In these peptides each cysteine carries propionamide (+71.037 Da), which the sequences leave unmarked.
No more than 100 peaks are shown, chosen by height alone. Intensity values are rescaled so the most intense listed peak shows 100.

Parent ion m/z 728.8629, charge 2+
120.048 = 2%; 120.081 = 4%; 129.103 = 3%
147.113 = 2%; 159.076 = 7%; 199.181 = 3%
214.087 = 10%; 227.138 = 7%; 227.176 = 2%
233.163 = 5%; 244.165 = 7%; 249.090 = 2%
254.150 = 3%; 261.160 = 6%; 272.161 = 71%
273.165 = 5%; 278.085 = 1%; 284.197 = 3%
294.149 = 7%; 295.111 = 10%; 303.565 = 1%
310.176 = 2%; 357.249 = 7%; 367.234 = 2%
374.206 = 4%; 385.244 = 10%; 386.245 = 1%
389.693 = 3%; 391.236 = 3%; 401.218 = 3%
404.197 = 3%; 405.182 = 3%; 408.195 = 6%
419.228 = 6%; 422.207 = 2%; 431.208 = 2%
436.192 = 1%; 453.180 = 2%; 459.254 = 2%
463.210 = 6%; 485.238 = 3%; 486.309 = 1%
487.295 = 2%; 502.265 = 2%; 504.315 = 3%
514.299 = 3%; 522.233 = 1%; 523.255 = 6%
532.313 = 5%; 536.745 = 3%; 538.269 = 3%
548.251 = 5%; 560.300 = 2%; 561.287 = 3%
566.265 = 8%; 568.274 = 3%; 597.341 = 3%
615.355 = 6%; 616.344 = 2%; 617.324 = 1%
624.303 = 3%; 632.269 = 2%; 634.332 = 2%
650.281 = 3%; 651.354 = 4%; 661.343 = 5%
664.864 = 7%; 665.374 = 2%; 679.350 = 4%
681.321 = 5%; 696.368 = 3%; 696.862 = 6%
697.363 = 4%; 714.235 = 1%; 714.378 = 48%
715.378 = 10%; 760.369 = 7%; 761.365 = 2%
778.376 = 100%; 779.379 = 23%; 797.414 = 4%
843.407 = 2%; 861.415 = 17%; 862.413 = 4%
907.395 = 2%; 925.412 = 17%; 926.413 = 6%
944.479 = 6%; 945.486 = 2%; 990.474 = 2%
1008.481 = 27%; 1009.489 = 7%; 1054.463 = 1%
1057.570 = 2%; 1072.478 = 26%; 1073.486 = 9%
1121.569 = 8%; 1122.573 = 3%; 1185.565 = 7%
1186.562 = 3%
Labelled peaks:
120.081  imm. F
129.103  y1-H2O
147.113  y1
159.076  b2
199.181  int. II-CO
227.176  int. II
244.165  a3
254.150  b3-H2O
261.160  int. IF
272.161  b3
273.165  b3 isotope
284.197  int. GII
294.149  y2
295.111  int. FM(ox)
357.249  a4
367.234  b4-H2O
385.244  b4
386.245  b4 isotope
389.693  y7 2+
404.197  y3-H2O
405.182  y3-NH3
408.195  int. IFM(ox)
422.207  y3
431.208  y8-CH4SO 2+
459.254  y4-CH4SO
463.210  y8 2+
485.238  int. PGTTQ
504.315  a5
514.299  b5-H2O
523.255  y4
532.313  b5
536.745  y9 2+
615.355  b6-CH4SO
617.324  y6-CH4SO
624.303  y5
632.269  int. PGTTQM(ox)
651.354  a6
661.343  b6-H2O
679.350  b6
681.321  y6
696.862  parent-CH4SO 2+
697.363  parent-CH4SO 2+ isotope
714.378  y7-CH4SO
715.378  y7-CH4SO isotope
760.369  y7-H2O
778.376  y7
779.379  y7 isotope
861.415  y8-CH4SO
862.413  y8-CH4SO isotope
907.395  y8-H2O
925.412  y8
926.413  y8 isotope
1008.481  y9-CH4SO
1009.489  y9-CH4SO isotope
1054.463  y9-H2O
1072.478  y9
1073.486  y9 isotope
1121.569  y10-CH4SO
1122.573  y10-CH4SO isotope
1185.565  y10
1186.562  y10 isotope
Best hit: TGIIFM(ox)PGTTQM(ox)K
Probability: 99%
Not ruled out: none
Calculated mass: 1455.7102 Da
Bond coverage: 11 of 12
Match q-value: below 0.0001
Protein: Acyl-coenzyme A synthetase ACSM1, mitochondrial (ACSM1, Q9BEA2)
Position in protein: 134-146
Precursor neutral mass: 1455.711 Da
Residues whose order the peaks leave open: T1-G2

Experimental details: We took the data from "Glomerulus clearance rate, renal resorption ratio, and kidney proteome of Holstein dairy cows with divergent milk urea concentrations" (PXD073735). The sample was prepared from Bos taurus. The sample: strain: German Holstein; material: kidney cortex and medulla; medium: total mixed ration, 15% crude protein. Cleavage enzyme: trypsin. Note that the instrument was Q Exactive HF.